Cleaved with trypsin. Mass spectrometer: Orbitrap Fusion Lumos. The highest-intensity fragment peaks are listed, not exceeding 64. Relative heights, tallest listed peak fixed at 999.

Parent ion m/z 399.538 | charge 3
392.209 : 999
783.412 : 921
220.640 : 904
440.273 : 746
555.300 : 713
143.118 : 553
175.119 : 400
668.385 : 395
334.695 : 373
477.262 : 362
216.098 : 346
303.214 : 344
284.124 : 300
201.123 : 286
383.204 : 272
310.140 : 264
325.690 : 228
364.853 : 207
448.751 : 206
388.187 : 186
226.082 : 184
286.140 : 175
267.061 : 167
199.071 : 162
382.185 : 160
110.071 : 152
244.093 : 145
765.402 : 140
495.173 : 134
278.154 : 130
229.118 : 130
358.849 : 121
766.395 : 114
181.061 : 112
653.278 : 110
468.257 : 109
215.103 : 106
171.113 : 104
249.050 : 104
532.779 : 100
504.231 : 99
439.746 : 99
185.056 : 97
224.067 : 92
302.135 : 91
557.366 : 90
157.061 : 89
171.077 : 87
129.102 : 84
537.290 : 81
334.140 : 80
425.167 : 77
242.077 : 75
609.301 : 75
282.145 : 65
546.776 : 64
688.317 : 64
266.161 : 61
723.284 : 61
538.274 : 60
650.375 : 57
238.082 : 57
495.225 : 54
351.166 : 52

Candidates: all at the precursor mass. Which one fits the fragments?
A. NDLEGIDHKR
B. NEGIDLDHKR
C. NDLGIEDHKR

B; NEGIDLDHKR.

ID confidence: 0.99
Annotation: 110.071 [immonium H], 143.118 [int. GI-CO], 171.113 [int. GI], 175.119 [y1], 201.123 [int. ID-CO], 216.098 [a2], 220.640 [y3 2+], 226.082 [b2-H2O], 229.118 [int. ID], 244.093 [b2], 266.161 [int. HK], 278.154 [y4 2+], 286.140 [int. GID], 303.214 [y2], 325.690 [y5-H2O 2+], 334.695 [y5 2+], 383.204 [y6-H2O 2+], 392.209 [y6 2+], 439.746 [y7-H2O 2+], 440.273 [y3], 448.751 [y7 2+], 468.257 [y8-H2O 2+], 477.262 [y8 2+], 532.779 [y9-H2O 2+], 537.290 [y4-H2O], 538.274 [y4-NH3], 555.300 [y4], 650.375 [y5-H2O], 668.385 [y5], 765.402 [y6-H2O], 783.412 [y6]